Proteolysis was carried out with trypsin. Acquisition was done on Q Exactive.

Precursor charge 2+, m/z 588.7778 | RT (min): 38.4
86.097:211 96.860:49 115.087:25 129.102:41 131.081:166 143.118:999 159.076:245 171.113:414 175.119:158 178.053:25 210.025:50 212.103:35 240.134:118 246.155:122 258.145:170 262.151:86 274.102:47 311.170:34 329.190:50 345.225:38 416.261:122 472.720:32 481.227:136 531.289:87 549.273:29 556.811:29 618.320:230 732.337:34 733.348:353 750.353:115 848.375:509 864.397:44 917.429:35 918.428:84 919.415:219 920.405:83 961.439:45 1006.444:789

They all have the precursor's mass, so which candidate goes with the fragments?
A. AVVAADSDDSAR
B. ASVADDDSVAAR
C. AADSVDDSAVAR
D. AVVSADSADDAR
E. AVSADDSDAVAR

Answer: E

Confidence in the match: firm
Assignments:
* 131.081 = internal-SA-CO
* 143.118 = a2
* 159.076 = internal-SA
* 171.113 = b2
* 175.119 = y1
* 240.134 = b3-H2O
* 246.155 = y2
* 258.145 = b3
* 274.102 = internal-SAD
* 311.170 = b4-H2O
* 345.225 = y3
* 416.261 = y4
* 531.289 = y5
* 618.320 = y6
* 733.348 = y7
* 848.375 = y8
* 919.415 = y9
* 1006.444 = y10